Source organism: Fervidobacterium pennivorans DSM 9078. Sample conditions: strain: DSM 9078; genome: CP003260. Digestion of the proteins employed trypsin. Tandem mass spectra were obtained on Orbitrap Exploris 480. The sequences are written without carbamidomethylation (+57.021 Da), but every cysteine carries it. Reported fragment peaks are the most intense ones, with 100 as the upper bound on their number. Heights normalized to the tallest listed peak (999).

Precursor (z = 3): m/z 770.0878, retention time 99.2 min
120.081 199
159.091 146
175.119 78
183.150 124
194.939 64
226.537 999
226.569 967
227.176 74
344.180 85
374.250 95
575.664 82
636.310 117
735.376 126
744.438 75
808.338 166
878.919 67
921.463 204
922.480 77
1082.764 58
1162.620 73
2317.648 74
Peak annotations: 120.081 [immonium F], 159.091 [immonium W], 175.119 [y1], 227.176 [b2], 374.250 [b3], 636.310 [y5], 735.376 [y6], 921.463 [y7], 1162.620 [y10]
Ranked matches: {"LLFVVYQSPVGAIWVNEAFR": "90%"}
Calculated monoisotopic mass: 2307.2416 Da | Mass error: -0.0 ppm | Intensity explained: 28% | Bonds covered: 7 of 19 | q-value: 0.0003 | Source protein: Uncharacterized protein involved in the oxidation of intracellular sulfur (Ferpe_0828, H9UBQ1) | Residues: 8-27 | Taxon: Fervidobacterium pennivorans | Order not shown by the fragments: V4-V10, G11-I13, N16-F19